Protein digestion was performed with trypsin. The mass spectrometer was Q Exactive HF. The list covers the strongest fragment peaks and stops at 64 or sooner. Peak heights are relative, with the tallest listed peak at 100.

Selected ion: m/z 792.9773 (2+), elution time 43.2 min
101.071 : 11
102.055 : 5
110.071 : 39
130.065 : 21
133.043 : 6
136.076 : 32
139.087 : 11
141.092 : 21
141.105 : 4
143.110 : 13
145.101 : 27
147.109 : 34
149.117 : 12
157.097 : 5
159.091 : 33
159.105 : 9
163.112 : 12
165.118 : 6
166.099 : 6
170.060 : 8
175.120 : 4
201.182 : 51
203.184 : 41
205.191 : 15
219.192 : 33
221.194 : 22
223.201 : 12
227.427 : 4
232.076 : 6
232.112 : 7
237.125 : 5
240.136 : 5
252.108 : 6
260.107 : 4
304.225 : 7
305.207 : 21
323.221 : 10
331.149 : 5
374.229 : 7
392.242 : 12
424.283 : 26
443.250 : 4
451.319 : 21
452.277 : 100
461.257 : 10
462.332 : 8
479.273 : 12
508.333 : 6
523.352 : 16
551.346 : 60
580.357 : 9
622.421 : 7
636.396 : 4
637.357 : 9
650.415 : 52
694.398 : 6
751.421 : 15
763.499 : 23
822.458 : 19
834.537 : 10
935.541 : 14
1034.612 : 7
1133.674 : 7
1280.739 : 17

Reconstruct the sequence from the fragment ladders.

Charge 2+ and m/z 792.9773 put the neutral mass of the precursor at 1583.940 Da.

Beginning at water plus a proton (19.018), read the y ions from the C-terminus:
y1 451.319: +432.301 = K(+304.21)
y2 580.357: +129.038 = E
y3 694.398: +114.041 = N
y4 751.421: +57.023 = G
y5 822.458: +71.037 = A
y6 935.541: +113.083 = L/I
y7 1034.612: +99.071 = V
y8 1133.674: +99.062 = V
From the final y ion to the whole peptide (MH+): 451.27 = F with the terminal +304.21

In the b series, reading runs from the N-terminus and begins at a proton (1.007):
b1 452.277: +451.270 = F with the terminal +304.21
b2 551.346: +99.069 = V
b3 650.415: +99.069 = V
b4 763.499: +113.084 = L/I
b5 834.537: +71.038 = A

[+304.2054]-FVVLAGNEK[+304.2054] is the matched peptide, and its calculated mass is 1583.950 Da. The mass differences alone cannot distinguish L from I.

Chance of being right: 99%
Ion assignments:
- y(1), 451.319
- y(2), 580.357
- y(3), 694.398
- y(4), 751.421
- y(5), 822.458
- y(6), 935.541
- y(7), 1034.612
- y(8), 1133.674
- b(1), 452.277
- b(2), 551.346
- b(3), 650.415
- b(4), 763.499
- b(5), 834.537
- a(1), 424.283
- a(2), 523.352
- a(3), 622.421
- immonium E, 102.055